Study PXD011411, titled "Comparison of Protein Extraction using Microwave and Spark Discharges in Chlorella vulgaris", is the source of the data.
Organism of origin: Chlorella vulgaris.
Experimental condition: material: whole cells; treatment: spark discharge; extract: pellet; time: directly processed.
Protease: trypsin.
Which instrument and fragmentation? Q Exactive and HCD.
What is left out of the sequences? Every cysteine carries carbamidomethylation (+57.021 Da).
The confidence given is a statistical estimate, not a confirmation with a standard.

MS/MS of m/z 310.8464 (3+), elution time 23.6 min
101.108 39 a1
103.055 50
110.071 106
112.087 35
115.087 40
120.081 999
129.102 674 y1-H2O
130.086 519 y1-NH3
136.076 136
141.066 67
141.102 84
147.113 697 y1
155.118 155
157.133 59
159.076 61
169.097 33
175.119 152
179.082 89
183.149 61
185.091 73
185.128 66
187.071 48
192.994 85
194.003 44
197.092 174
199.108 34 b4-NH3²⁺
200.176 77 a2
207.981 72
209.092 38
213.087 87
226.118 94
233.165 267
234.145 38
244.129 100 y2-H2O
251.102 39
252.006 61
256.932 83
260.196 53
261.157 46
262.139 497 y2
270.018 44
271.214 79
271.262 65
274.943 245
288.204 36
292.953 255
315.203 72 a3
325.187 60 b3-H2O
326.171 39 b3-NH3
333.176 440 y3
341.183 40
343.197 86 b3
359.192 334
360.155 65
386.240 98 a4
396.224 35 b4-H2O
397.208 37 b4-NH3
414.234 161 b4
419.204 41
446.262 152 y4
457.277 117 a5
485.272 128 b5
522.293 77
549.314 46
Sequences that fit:
1. KVDAALADK [99%]
Formula: C40H71N11O14; Monoisotopic mass: 929.5182 Da; Error: -0.9 ppm; Bond coverage: 6 of 8; From protein: Uncharacterized protein (D9Q98_009537, A0A9D4YSM2); Location: 51-59